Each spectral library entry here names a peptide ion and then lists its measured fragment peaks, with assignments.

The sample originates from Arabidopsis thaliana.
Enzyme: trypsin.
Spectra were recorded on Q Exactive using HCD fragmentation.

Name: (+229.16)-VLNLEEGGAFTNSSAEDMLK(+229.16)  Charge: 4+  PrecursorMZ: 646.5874
376.274, 100 [y(1)]
556.363, 74 [b(3)]
120.080, 66 [Imm-F]
489.358, 56 [y(2)]
670.450, 40
230.169, 37 [tag ion]
669.447, 37 [b(4)]
799.494, 30
649.369, 27
329.237, 22 [b(1)]
798.489, 22 [b(5)]
442.321, 19 [b(2)]
648.376, 18
737.426, 14
621.404, 14
736.427, 14
110.071, 14
1114.610, 14
620.399, 13 [y(3)]
1113.611, 13
1042.581, 12
248.180, 11
866.463, 10
735.424, 9 [y(4)]
642.456, 9
249.123, 8 [int(FT)]
1112.596, 8
211.143, 8
226.734, 7
183.148, 7
216.096, 7 [int(TN)]
928.539, 7
641.454, 7 [a(4)]
937.503, 7
865.482, 6
316.111, 6 [int(EEG)]
136.075, 6
202.081, 6 [int(NS)]
241.080, 6 [int(EE-H2O)]
1024.546, 6 [b(8)-NH3]
400.253, 6
198.087, 6 [int(TN-H2O)]
1041.586, 5
312.714, 5
201.086, 5 [int(AE)]
301.242, 5 [a(1)]
231.112, 5 [int(FT-H2O)]
864.471, 5 [y(5)]
259.092, 5 [int(EE)]
867.484, 5
493.281, 5
297.118, 5
169.060, 5
848.466, 4
245.077, 4 [int(ED)]
936.509, 4
171.076, 4
303.128, 4 [int(TNS)]
226.702, 4
521.793, 4
927.530, 4 [b(6)]
269.123, 4
986.557, 4
186.088, 4 [int(GGA)]
Conf.: firm

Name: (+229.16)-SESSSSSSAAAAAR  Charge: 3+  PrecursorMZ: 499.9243
459.274, 100 [y(5)]
388.236, 63 [y(4)]
175.121, 61 [y(1)]
530.313, 60 [y(6)]
620.317, 57 [b(4)]
689.341, 49 [b(5)-H2O]
533.285, 49 [b(3)]
617.344, 46 [y(7)]
707.349, 45 [b(5)]
602.307, 37 [b(4)-H2O]
317.201, 35
157.063, 32 [int(SS-H2O)]
446.251, 32 [b(2)]
226.711, 30
704.383, 29 [y(8)]
110.073, 25
248.184, 24
863.404, 22 [b(7)-H2O]
776.369, 22 [b(6)-H2O]
794.382, 19 [b(6)]
515.273, 18 [b(3)-H2O]
229.134, 18 [y(2)-NH3]
158.095, 18 [y(1)-NH3]
143.084, 18 [int(AA)]
679.358, 17 [a(5)]
115.089, 16 [int(AA-CO)]
300.172, 16 [y(3)-NH3]
147.080, 15 [int(SS-CO)]
950.447, 14 [b(8)-H2O]
230.175, 14 [tag ion]
292.652, 14
592.326, 14 [a(4)]
214.123, 14 [int(AAA)]
159.079, 13 [int(SA)]
175.075, 12 [int(SS)]
766.393, 12 [a(6)]
668.357, 11
111.057, 11
246.161, 11 [y(2)]
139.053, 11
301.658, 10
791.417, 10 [y(9)]
388.691, 10
226.086, 9
345.172, 9
505.292, 9 [a(3)]
336.167, 9
285.161, 8 [int(AAAA)]
405.191, 8
226.741, 8
112.089, 8 [Imm-R-NH3]
228.102, 8
116.072, 7
198.091, 7
755.389, 7
371.210, 7 [y(4)-NH3]
853.416, 6
183.080, 6
354.183, 6
318.199, 6
379.686, 6
969.477, 5
584.298, 5
448.705, 5
Conf.: firm